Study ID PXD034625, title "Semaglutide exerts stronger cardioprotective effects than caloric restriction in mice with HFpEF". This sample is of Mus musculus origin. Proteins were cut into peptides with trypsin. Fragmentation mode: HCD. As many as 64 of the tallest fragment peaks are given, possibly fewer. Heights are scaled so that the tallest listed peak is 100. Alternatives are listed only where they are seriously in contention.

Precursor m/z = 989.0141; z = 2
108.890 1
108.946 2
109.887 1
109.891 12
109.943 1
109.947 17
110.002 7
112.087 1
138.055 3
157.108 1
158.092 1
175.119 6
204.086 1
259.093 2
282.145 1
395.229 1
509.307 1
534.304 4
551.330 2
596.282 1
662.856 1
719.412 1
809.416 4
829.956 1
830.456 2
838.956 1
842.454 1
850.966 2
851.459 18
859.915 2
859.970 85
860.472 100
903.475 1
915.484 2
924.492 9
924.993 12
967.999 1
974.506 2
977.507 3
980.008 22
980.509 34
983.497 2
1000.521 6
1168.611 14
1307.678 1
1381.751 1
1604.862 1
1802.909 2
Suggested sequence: EEPPSLRPAPPPISGGGYR
Match confidence: very high
Mods: none | Elemental formula: C88H137N25O27 | Calculated mass: 1976.0116 Da | Error: +1.0 ppm | Bond coverage: 8 of 18 | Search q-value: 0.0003 | From protein: Fibrinogen beta chain (Fgb, Q8K0E8) | Taxon: Mus musculus
Labelled peaks:
108.890 1 n/a
108.946 2 n/a
109.887 1 n/a
109.891 12 n/a
109.943 1 n/a
109.947 17 n/a
110.002 7 n/a
112.087 1 imm(R-NH3)
138.055 3 n/a
157.108 1 y1-H2O
158.092 1 y1-NH3
175.119 6 y1
204.086 1 n/a
259.093 2 b2
282.145 1 int(PPS)
395.229 1 int(PPSL)
509.307 1 n/a
534.304 4 n/a
551.330 2 int(PPSLR)
596.282 1 y6
662.856 1 y13 2+
719.412 1 n/a
809.416 4 b7
829.956 1 n/a
830.456 2 n/a
838.956 1 n/a
842.454 1 n/a
850.966 2 y17-H2O 2+
851.459 18 y17-NH3 2+
859.915 2 n/a
859.970 85 y17 2+
860.472 100 y17 2+ isotope
903.475 1 y9
915.484 2 y18-H2O 2+
924.492 9 y18 2+
924.993 12 y18 2+ isotope
967.999 1 n/a
974.506 2 n/a
977.507 3 b9
980.008 22 p-H2O 2+
980.509 34 p-NH3 2+
983.497 2 y10-NH3
1000.521 6 y10
1168.611 14 y12
1307.678 1 y13-NH3
1381.751 1 b13
1604.862 1 y16-NH3
1802.909 2 b18